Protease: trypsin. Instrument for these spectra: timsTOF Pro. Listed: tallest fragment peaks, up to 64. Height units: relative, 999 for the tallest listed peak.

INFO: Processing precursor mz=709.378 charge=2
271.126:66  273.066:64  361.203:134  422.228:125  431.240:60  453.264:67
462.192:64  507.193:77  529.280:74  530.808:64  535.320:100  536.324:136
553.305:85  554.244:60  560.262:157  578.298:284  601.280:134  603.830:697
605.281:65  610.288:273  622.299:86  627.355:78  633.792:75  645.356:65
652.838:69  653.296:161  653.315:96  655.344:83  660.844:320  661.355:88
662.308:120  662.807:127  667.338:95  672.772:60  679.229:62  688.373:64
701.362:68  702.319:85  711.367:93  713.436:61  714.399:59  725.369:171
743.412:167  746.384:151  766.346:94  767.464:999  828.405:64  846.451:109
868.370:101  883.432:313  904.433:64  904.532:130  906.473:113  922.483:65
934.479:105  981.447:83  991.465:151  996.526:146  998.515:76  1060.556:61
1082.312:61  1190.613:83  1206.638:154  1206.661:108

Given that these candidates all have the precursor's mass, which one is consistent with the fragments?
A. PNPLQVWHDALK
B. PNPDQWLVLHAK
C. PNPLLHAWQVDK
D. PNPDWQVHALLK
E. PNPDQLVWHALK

Chosen: C (PNPLLHAWQVDK). Matched ions (b and y): 4 for A, 3 for B, 10 for C, 3 for D and 3 for E.

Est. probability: 0.99
Fragment assignments: y3 +VDK at 361.203, y6 +AWQ at 746.384, y7 +H at 883.432, y8 +L at 996.526, y10 +PL at 1206.661, y10++ at 603.830, y11++ +N at 660.844, b5 at 535.320, b7 +HA at 743.412, b9++ +WQ at 529.280, b6-NH3 at 655.344